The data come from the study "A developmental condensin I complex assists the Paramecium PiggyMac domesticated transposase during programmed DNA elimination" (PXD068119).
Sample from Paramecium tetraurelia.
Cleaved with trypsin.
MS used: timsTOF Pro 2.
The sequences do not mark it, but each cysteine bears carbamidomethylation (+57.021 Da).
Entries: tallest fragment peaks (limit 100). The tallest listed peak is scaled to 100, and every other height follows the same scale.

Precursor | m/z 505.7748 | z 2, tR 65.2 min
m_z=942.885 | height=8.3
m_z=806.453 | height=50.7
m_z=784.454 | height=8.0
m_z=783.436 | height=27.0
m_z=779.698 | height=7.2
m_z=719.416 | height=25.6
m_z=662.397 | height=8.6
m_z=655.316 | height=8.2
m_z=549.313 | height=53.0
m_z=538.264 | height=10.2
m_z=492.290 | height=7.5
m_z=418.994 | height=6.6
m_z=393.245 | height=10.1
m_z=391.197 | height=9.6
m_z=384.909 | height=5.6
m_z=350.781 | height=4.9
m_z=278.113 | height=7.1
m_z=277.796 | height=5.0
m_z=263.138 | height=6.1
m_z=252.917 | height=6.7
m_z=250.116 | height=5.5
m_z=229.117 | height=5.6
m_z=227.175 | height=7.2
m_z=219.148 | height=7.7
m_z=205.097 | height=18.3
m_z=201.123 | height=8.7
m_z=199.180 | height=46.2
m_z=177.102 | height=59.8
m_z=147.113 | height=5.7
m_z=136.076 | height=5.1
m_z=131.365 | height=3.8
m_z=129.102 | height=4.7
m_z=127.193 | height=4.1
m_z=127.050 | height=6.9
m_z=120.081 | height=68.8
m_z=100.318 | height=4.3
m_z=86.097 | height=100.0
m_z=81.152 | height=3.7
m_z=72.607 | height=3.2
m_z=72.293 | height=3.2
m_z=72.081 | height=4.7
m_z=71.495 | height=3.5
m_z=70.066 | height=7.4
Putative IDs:
#1 GFSGLGGFLR	0.99
Mods: none
Error: +0.5 ppm
Share of listed intensity explained: 59%
Bond coverage: 5 of 9
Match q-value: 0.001
Observed mass: 1009.535 Da
Order not fixed by the main ion series: G1-F2, G7-R10
Fragment ions: 86.097 [Imm-L/I] | 120.081 [Imm-F] | 177.102 [a2] | 549.313 [y5] | 806.453 [y8] | 719.416 [y7] | 205.097 [b2] | 662.397 [y6] | 492.290 [y4]